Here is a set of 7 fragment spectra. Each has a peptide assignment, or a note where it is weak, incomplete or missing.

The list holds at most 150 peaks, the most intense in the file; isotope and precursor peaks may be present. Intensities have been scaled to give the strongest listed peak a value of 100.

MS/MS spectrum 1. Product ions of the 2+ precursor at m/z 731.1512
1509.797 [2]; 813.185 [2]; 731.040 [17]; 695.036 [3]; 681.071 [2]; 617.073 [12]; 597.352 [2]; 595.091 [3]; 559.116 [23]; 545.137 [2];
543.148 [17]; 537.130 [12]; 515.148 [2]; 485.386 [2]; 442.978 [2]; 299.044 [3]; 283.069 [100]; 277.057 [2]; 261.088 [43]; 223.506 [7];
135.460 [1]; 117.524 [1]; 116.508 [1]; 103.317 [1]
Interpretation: no peptide assigned

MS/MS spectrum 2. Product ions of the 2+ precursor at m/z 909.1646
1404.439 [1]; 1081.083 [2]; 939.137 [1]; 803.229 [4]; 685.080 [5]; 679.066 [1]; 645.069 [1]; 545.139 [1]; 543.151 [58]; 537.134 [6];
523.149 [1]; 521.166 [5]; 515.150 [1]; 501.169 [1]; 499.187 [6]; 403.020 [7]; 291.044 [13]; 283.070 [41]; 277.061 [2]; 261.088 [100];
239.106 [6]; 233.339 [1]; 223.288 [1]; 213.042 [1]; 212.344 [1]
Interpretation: unassigned

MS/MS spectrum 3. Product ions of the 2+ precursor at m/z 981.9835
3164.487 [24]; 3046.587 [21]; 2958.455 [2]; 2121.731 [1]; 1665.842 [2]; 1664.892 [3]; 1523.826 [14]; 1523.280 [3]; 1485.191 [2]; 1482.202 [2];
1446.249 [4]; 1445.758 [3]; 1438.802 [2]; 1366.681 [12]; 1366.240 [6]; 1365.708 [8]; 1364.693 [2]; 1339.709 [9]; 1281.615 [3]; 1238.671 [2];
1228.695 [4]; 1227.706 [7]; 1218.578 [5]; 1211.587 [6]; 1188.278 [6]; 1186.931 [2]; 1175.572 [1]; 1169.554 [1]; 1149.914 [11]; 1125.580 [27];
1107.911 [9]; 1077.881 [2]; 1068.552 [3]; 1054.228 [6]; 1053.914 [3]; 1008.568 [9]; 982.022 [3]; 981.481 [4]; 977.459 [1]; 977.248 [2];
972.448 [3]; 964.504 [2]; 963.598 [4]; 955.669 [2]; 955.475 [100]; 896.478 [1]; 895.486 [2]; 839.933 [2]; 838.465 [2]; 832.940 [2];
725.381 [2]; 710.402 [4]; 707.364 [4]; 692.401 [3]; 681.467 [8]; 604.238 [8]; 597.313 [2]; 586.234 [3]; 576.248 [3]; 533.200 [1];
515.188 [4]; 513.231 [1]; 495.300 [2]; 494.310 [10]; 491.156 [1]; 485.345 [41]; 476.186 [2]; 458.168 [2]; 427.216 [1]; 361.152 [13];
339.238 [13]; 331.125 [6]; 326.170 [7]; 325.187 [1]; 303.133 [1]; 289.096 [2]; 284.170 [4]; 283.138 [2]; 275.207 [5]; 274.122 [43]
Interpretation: not identified

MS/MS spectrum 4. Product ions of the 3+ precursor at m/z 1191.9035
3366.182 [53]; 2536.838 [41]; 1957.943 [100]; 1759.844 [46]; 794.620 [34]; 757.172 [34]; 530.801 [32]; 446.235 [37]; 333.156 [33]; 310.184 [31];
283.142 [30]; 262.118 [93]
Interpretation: GGFIAWSIMGDPNASLPTPEPVYYRPM[+15.9949]FGAMGK (speculative, 20%); or GGFIAWSIM[+15.9949]GDPNASLPTPEPVYYRPMFGAMGK (speculative, 20%); or GGFIAWSIMGDPNASLPTPEPVYYRPMFGAM[+15.9949]GK (speculative, 20%)
The doubt is over which residue is modified.
Labelled peaks for the first candidate: b3 = 262.12; PNA internal = 283.14; b5 = 446.24

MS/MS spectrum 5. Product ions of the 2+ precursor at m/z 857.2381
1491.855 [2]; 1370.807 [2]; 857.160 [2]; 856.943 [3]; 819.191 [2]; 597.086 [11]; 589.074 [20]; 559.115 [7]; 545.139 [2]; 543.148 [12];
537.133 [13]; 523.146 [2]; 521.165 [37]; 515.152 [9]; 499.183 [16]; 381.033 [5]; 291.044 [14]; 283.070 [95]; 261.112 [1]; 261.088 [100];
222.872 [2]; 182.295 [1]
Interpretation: no confident match

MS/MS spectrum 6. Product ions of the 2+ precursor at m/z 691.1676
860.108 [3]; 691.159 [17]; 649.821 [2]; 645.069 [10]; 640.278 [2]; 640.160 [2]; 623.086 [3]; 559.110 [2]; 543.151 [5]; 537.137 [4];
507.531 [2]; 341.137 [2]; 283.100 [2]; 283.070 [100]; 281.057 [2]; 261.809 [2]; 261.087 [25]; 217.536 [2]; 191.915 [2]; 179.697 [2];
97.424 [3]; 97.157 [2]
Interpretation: none found

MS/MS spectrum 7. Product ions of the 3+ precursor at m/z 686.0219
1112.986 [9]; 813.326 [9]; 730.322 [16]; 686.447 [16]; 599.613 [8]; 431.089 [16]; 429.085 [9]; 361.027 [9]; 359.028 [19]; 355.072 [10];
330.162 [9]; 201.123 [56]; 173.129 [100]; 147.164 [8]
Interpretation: TVEVATKENAVAIAHGC[+57.0215]TGK (tentative, 60%)
Labelled peaks: a2 = 173.13; b2 = 201.12; b3 = 330.16; y7 = 730.32

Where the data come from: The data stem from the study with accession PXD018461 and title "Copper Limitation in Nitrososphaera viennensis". The analysed material came from Nitrososphaera viennensis EN76. The protein sample was treated with trypsin for digestion. Which instrument? Q Exactive Plus. The software merged each recognised isotope cluster into one peak at charge 1.